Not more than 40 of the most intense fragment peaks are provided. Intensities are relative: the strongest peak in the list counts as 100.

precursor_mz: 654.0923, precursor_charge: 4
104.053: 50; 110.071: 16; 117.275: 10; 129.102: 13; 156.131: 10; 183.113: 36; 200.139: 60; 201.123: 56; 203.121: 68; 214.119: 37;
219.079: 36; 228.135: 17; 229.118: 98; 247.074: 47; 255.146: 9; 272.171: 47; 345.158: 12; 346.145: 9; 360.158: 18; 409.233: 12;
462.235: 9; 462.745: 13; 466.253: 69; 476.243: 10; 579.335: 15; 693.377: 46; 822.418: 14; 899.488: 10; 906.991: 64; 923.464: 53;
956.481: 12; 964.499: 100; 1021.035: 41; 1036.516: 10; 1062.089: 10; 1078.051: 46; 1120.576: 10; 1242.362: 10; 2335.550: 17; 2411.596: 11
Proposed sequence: IDMVNLDGSYRVTLITENLGHPR, probability 99%
Chemical formula: C113H185N33O36S
Bonds covered: 13 of 22
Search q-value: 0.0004
Source protein: Low-density lipoprotein receptor-related protein 2 (LRP2, P98164)
Taxon: Homo sapiens
Precursor neutral mass: 2612.340 Da
What each peak is:
  964.50 y17++
  229.12 b2
  466.25 y4
  906.99 y16++
  200.14 NL-CO internal
  201.12 a2
  923.46 y8
  104.05 immonium M
  272.17 y2
  247.07 DM internal
  693.38 y6
  1078.05 y19++
  1021.04 y18++
  214.12 VN internal
  219.08 DM-CO internal
  360.16 b3
  228.14 NL internal
  110.07 immonium H
  579.34 y5
  822.42 y7
  409.23 y3
  345.16 MVN internal
  255.15 y2-NH3
  462.24 y8++

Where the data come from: Biological source: Homo sapiens. Experimental condition: run type: fraction series; material: kidney cortex biopsy, pooled; fraction: gel slice 01. Protein cleavage by trypsin. MS instrument: Q Exactive HF.